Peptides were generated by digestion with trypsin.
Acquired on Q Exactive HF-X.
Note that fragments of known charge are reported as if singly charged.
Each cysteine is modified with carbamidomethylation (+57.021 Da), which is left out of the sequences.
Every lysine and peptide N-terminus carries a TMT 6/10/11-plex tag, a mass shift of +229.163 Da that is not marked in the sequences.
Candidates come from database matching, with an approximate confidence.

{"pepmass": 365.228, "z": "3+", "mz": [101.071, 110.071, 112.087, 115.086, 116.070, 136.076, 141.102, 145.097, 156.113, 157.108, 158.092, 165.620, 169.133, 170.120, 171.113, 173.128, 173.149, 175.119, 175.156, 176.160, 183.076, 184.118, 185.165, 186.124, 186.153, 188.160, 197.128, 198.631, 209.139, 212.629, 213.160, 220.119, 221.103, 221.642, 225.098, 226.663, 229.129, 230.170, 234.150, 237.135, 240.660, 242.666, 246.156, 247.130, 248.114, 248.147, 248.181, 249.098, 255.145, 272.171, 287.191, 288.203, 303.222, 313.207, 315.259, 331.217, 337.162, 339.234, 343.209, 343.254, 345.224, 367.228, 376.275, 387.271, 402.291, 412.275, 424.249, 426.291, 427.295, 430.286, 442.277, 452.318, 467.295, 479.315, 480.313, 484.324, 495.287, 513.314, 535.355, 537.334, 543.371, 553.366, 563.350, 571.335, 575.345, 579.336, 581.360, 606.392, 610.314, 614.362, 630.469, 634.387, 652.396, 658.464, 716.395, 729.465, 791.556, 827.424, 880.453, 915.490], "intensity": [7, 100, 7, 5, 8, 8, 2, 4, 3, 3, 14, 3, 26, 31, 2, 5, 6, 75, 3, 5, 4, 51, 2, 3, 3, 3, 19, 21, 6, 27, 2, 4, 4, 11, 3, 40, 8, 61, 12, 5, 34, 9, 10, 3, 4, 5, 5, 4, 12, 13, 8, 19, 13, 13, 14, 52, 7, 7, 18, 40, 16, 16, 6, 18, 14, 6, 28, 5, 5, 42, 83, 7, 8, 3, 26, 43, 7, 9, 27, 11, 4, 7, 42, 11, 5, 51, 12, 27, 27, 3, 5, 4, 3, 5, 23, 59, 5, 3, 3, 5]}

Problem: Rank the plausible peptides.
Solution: LHTAPVAR
Assignment confidence: confident, 99%
Other contenders: none

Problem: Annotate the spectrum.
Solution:
110.07 → immonium H
442.28 → y4
175.12 → y1
230.17 → intact tag
563.35 → b3-H2O
343.25 → b1
240.66 → b2++
480.31 → b2
345.22 → y3
158.09 → y1-NH3
315.26 → a1
581.36 → b3
221.64 → y4++
246.16 → y2
513.31 → y5
229.13 → y2-NH3
553.37 → a3
112.09 → immonium R-NH3
452.32 → a2
634.39 → b4-H2O
652.40 → b4
614.36 → y6
157.11 → y1-H2O

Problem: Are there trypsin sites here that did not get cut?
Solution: None were missed.

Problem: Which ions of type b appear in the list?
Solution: b1, b2, b3 and b4.

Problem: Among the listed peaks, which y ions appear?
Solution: y1, y2, y3, y4, y5 and y6.

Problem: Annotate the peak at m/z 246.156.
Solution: m/z 246.156 is labelled y2, which refers to the last 2 residues (AR), charge 1+.